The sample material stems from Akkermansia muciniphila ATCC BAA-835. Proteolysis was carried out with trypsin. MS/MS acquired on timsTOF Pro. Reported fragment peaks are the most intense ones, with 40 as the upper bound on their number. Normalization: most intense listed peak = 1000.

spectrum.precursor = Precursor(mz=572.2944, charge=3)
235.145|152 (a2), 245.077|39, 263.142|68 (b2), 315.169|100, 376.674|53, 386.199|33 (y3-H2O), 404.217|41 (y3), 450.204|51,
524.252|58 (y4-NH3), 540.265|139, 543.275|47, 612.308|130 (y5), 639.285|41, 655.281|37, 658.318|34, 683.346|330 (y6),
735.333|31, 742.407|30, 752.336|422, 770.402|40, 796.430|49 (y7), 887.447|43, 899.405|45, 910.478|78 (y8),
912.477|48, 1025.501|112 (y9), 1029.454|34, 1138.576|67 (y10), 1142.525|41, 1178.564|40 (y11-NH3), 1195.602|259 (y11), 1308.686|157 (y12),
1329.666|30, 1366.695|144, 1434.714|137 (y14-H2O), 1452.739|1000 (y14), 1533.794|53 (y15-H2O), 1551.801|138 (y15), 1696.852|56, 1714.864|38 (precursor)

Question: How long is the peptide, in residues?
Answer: Length: 16 residues.

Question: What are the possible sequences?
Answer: YVSGLGLDNIAAHEQK
Match probability: 99%
Close rivals: nothing close